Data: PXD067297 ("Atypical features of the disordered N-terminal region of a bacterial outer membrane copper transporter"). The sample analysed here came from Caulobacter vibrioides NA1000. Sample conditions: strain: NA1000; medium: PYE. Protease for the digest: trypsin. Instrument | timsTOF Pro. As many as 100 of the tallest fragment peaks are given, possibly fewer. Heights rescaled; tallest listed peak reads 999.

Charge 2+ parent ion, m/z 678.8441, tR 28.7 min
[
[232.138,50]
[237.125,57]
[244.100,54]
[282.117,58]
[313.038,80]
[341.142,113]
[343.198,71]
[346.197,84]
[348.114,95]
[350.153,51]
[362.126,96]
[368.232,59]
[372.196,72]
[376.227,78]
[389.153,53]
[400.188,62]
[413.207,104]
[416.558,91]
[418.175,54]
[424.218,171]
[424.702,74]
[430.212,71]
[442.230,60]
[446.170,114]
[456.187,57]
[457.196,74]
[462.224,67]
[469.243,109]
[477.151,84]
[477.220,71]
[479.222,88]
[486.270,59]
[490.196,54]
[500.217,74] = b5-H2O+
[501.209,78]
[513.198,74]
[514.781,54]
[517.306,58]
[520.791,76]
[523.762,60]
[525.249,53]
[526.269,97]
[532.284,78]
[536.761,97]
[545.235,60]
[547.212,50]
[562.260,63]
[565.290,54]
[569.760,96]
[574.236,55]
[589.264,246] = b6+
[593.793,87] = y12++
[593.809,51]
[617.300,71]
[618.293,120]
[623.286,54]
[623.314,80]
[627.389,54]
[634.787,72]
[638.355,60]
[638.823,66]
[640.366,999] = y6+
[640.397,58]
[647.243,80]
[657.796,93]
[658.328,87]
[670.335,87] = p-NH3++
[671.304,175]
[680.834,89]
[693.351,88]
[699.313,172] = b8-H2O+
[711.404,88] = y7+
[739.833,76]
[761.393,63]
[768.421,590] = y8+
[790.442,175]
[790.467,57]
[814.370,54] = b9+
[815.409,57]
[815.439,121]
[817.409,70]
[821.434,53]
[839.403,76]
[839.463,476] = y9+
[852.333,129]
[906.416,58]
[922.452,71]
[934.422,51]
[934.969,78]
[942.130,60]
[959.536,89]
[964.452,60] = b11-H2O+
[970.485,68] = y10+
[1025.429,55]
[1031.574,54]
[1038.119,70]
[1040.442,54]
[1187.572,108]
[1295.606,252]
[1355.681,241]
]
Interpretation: AVTDMAGAPPADLK (high, 99%)
Modifications: none | Chemical formula: C58H97N15O20S | Theoretical neutral mass: 1355.6755 Da | Explained intensity: 30% | Bonds covered: 7 of 13 | From protein: N-acyl-L-amino acid amidohydrolase (CCNA_02900, A0A0H3CBR1) | Residues: 316-329 | Order not fixed by the main ion series: A1-V2, T3-D4, P10-K14